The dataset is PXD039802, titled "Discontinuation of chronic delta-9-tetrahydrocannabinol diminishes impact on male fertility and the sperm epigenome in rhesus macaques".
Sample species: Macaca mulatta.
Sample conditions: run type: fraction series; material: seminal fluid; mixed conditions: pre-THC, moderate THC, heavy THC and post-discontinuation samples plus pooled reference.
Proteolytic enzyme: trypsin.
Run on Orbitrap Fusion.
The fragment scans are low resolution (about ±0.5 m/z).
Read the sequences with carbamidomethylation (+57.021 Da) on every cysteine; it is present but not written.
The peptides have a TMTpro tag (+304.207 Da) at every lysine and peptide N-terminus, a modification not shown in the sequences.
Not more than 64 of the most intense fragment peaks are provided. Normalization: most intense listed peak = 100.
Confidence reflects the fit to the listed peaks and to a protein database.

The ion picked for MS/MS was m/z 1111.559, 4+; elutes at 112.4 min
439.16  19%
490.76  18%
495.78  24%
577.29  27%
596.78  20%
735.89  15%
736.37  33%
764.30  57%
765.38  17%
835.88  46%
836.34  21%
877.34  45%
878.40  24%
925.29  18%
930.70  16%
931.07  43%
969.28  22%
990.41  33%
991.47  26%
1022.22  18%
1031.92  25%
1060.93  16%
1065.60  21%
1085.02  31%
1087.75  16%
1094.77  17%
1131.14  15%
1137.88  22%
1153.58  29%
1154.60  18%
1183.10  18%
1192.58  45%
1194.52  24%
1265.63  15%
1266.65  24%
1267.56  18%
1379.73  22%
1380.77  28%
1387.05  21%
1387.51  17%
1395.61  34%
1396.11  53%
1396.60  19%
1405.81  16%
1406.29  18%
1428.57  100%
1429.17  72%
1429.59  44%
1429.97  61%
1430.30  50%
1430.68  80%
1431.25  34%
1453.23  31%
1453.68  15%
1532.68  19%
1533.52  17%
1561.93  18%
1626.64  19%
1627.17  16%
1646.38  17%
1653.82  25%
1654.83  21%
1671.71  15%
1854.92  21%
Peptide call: SEENILYLLCNPWCKEDTVFMPDEDERK [confident, 99%]
Chemical formula: C177[13C]21H307N41[15N]6O61S3; Monoisotopic mass: 4442.2054 Da; Share of listed intensity explained: 49%; Bonds covered: 12 of 27; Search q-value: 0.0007; Species: Macaca mulatta; Precursor neutral mass: 4442.207 Da
Fragment matches:
439.16  19% b5(2+)
490.76  18% y5(2+)
495.78  24% b6(2+)
577.29  27% b7(2+)
596.78  20% y7(2+)
735.89  15% y9(2+)
736.37  33% y3
764.30  57% b4
765.38  17% b4 13C
835.88  46% y11(2+)
836.34  21% unknown
877.34  45% b5
878.40  24% b5 13C
925.29  18% unknown
930.70  16% unknown
931.07  43% y17(3+)
969.28  22% unknown
990.41  33% b6
991.47  26% b6 13C
1022.22  18% y19(3+)
1031.92  25% unknown
1060.93  16% unknown
1065.60  21% unknown
1085.02  31% unknown
1087.75  16% unknown
1094.77  17% unknown
1131.14  15% unknown
1137.88  22% unknown
1153.58  29% b7
1154.60  18% b7 13C
1183.10  18% unknown
1192.58  45% y7
1194.52  24% unknown
1265.63  15% b15(2+) or y25(3+)
1266.65  24% b8
1267.56  18% b8 13C
1379.73  22% b9
1380.77  28% unknown
1387.05  21% unknown
1387.51  17% unknown
1395.61  34% unknown
1396.11  53% y17(2+)
1396.60  19% unknown
1405.81  16% unknown
1406.29  18% unknown
1428.57  100% b18-18(2+)
1429.17  72% unknown
1429.59  44% unknown
1429.97  61% unknown
1430.30  50% unknown
1430.68  80% unknown
1431.25  34% unknown
1453.23  31% unknown
1453.68  15% y9-17
1532.68  19% y19(2+)
1533.52  17% unknown
1561.93  18% unknown
1626.64  19% b21(2+)
1627.17  16% unknown
1646.38  17% unknown
1653.82  25% b11
1654.83  21% b11 13C
1671.71  15% unknown
1854.92  21% unknown